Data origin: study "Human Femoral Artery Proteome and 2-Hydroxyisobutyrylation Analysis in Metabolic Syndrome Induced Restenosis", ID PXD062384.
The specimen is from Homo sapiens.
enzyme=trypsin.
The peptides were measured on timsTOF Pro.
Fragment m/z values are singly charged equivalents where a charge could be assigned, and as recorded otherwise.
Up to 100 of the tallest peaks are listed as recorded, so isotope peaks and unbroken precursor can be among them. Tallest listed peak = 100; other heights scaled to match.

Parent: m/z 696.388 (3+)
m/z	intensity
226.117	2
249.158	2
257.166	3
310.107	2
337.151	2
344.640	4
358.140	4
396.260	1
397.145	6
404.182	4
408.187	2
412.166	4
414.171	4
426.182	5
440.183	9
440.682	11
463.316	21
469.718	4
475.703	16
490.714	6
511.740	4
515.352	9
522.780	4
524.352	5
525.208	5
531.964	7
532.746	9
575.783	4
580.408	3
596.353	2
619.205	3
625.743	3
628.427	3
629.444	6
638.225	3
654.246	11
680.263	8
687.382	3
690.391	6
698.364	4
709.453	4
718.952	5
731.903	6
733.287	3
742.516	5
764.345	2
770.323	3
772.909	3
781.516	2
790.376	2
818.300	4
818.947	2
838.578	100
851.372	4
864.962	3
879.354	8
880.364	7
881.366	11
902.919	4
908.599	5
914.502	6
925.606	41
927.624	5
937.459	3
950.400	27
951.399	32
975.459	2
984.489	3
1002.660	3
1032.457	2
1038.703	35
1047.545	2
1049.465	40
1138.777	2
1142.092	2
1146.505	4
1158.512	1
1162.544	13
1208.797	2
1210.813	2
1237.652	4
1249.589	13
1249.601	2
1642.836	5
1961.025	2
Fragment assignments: 515.35 y5; 628.43 y6 +I; 838.58 y8 +PL; 925.61 y9 +S; 463.32 y9^2; 1038.70 y10 +L; 1208.80 y12 +AV; 397.15 b4; 525.21 b5 +Q; 654.25 b6 +E; 879.35 b8 +PQ; 440.18 b8^2; 950.40 b9 +A; 475.70 b9^2; 1049.47 b10 +V; 1162.54 b11 +L; 1249.59 b12 +S; 908.60 y9-NH3; 733.29 b7-H2O; 1032.46 b10-NH3; 690.39 p-H2O^3; 226.12 PQ internal; 880.36 b8 isotope; 951.40 b9 isotope
Plausible peptides: {"SGHDQEPQAVLSPLIAIALK": "confident"}
Formula: C93H155N25O29
Backbone bonds with an ion: 10 of 19
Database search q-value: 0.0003
Taxon: Homo sapiens
Observed mass: 2086.142 Da
Termini: one end was not made by the enzyme
Residues whose order the peaks leave open: S1-D4, P7-Q8, P13-L14, A16-K20